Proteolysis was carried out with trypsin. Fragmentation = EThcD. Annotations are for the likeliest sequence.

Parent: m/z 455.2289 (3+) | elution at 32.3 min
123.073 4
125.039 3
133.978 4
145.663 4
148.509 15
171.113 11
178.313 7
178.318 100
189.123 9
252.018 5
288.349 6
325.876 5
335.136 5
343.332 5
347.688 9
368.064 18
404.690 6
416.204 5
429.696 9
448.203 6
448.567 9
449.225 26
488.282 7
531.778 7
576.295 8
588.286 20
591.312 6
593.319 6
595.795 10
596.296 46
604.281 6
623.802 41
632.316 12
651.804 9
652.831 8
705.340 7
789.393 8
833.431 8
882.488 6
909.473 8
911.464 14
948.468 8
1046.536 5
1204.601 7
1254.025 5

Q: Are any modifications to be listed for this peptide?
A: Nope.

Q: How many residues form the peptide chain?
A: Residues: 12.

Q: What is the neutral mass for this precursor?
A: The m/z less the proton mass (1.00728), all multiplied by 3, is 1362.665 Da.

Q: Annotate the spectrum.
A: y2 +AV = 189.12 | y9^2 = 531.78 | y10^2 +E = 596.30 | z7 = 789.39 | z9 +EK = 1046.54 | b10^2 = 588.29 | b11^2 +A = 623.80 | c4 = 448.20 | c5 +K = 576.30 | c6 +E = 705.34 | c7 +K = 833.43 | c8 +D = 948.47 | c11^2 +LMA = 632.32 | y2-H2O = 171.11 | precursor-H2O^3 = 449.23

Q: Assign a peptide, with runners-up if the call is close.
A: ATEEKEKDLMAV
Confidence: 0.99
Alternative assignments: none

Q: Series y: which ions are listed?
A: y2, y9 and y10.